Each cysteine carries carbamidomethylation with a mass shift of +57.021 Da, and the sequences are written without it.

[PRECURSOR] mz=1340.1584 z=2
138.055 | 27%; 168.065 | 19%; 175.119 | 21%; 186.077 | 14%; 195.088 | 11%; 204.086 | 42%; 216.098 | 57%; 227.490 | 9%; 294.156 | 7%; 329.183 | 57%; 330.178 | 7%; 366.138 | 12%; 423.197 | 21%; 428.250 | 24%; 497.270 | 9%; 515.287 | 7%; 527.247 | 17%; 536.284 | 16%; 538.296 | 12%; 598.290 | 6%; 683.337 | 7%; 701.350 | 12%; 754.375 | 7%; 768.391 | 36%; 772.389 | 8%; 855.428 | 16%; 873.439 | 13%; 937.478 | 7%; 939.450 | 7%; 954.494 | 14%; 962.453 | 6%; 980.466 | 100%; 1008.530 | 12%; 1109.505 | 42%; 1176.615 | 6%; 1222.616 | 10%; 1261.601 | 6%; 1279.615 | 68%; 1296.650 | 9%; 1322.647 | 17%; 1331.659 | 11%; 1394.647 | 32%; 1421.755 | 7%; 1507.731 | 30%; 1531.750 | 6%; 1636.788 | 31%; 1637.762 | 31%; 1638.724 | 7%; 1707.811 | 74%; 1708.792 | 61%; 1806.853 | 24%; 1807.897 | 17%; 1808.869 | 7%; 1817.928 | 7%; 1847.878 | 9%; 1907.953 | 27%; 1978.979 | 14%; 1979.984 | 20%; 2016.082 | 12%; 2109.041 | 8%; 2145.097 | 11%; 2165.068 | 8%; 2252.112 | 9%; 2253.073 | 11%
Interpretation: SQLVSGEATVAELDGLEPDTEYTVR [very high]
Modified residues: none
Chemical formula: C114H183N29O45
Backbone bonds with an ion: 19 of 24
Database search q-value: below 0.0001
Residues the ladder does not order: G6-E7, P18-D19, T20-E21, Y22-V24
Interpreted peaks:
mz,ion
175.119,y(1) +R
538.296,y(4) +YTV
768.391,y(6) +TE
980.466,y(8) +PD
1109.505,y(9) +E
1222.616,y(10) +L
1279.615,y(11) +G
1394.647,y(12) +D
1507.731,y(13) +L
754.375,y(13) 2+
1636.788,y(14) +E
1707.811,y(15) +A
1806.853,y(16) +V
1907.953,y(17) +T
1978.979,y(18) +A
2165.068,y(20) +GE
1296.650,y(24) 2+
216.098,b(2) +SQ
329.183,b(3) +L
428.250,b(4) +V
515.287,b(5) +S
701.350,b(7) +GE
772.389,b(8) +A
873.439,b(9) +T
962.453,y(8)-H2O
1261.601,y(11)-H2O
497.270,b(5)-H2O
683.337,b(7)-H2O
855.428,b(9)-H2O
954.494,b(10)-H2O
1331.659,precursor-NH3 2+
1979.984,y(18) M+1

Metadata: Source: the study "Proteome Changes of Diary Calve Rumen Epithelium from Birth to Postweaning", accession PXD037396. The biological material was derived from Bos taurus. Sample details: strain: Holstein; material: rumen epithelium. Digested with trypsin. MS2 spectra: HCD, acquired on Q Exactive HF.